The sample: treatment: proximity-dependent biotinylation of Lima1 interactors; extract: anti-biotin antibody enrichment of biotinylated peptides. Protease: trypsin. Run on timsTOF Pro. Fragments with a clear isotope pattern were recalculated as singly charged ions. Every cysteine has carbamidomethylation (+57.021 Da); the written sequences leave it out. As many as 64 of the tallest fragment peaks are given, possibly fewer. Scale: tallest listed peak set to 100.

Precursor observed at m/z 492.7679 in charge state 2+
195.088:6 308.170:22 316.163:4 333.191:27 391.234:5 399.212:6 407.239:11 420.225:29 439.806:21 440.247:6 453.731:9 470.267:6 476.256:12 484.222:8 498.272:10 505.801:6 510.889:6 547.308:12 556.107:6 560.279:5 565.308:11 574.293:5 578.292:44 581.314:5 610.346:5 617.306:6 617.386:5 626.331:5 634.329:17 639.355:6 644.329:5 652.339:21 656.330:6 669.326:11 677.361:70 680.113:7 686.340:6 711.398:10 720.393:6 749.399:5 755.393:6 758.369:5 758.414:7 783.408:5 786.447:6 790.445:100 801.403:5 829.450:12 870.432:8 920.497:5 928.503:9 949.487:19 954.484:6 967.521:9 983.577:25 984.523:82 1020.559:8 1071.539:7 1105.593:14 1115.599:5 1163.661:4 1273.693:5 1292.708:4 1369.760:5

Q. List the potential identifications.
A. GHLVSASWK, probability 99%

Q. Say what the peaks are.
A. y2 at 333.191 | y3 at 420.225 | y5 at 578.292 | y6 at 677.361 | y7 at 790.445 | b2 at 195.088 | b3 at 308.170 | b4 at 407.239 | b6 at 565.308 | b7 at 652.339 | y2-NH3 at 316.163 | y5-H2O at 560.279 | b5-H2O at 476.256 | b7-H2O at 634.329 | p at 984.523